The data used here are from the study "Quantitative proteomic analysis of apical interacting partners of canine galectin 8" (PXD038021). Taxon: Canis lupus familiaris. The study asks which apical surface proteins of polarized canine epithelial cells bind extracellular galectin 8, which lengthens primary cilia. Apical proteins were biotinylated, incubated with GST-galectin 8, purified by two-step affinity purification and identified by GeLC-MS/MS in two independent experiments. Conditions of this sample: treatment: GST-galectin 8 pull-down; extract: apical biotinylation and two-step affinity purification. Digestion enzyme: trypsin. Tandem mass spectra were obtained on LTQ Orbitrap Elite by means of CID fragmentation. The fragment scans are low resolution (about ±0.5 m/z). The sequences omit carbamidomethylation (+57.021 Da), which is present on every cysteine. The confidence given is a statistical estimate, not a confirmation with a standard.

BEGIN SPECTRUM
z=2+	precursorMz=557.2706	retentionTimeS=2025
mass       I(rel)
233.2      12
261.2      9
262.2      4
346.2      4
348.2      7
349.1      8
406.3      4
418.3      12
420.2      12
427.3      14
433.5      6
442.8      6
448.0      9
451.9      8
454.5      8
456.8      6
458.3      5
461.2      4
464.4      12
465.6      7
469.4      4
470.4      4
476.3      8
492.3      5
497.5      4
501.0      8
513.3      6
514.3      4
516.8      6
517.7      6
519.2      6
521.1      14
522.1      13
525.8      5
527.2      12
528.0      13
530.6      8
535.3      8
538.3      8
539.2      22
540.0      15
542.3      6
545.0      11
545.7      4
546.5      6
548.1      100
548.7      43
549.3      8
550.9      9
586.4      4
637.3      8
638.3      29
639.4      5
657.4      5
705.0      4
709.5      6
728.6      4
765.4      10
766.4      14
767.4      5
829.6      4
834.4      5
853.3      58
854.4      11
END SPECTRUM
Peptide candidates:
1) LFSGASMASSR, 99%
Calculated mass: 1112.5284 Da
Precursor mass error: -1.6 ppm
Cleavages seen: 6 of 10
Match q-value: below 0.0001
Protein match: Mitochondrial dicarboxylate carrier (SLC25A10, A0A8C0PPZ1)
Species: Canis lupus
Precursor neutral mass: 1112.527 Da
Interpreted peaks:
* 233.2 = a2+
* 261.2 = b2+
* 348.2 = b3+
* 349.1 = y3+
* 420.2 = y4+
* 427.3 = y9++
* 458.3 = b5-H2O+
* 476.3 = b5+
* 548.1 = prec-H2O++
* 638.3 = y6+
* 639.4 = y6+ 13C
* 709.5 = y7+
* 765.4 = b8+
* 766.4 = y8+
* 767.4 = y8+ 13C
* 834.4 = b9-H2O+
* 853.3 = y9+
* 854.4 = y9+ 13C